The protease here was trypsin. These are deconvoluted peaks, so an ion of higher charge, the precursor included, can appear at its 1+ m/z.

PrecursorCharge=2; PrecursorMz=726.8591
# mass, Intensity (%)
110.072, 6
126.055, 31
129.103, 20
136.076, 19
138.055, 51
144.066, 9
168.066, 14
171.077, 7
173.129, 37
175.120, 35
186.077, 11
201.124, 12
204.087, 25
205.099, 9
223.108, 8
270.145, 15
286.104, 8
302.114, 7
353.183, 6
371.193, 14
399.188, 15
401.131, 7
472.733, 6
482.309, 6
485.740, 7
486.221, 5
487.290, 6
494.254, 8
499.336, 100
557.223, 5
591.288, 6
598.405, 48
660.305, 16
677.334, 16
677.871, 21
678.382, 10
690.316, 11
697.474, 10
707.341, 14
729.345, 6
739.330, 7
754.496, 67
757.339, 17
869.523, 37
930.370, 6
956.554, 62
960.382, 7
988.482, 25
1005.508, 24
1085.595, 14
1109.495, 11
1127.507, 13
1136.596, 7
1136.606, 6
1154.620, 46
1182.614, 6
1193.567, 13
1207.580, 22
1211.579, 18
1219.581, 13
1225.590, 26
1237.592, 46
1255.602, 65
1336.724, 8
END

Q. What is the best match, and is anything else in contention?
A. SIS(ph)ESDGVVPVKR
Confidence: probable

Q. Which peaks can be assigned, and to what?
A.
y1	175.120
y4	499.336
y5	598.405
y6	697.474
y7	754.496
y8	869.523
y9	956.554
y10	1085.595
b2	201.124
y4-NH3	482.309
y11-H3PO4	1154.620
b3-H3PO4	270.145
b4-H3PO4	399.188
b5-H3PO4	486.221
b8-H3PO4	757.339
a2	173.129
precursor-H3PO4 2+	677.871
internal DGVV	371.193

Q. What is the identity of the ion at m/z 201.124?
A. m/z 201.124 = b2; the first 2 residues (SI), charge 1+.

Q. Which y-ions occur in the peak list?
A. y1, y4, y5, y6, y7, y8, y9 and y10.

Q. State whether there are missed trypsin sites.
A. 1: after K12.

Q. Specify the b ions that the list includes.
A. b2.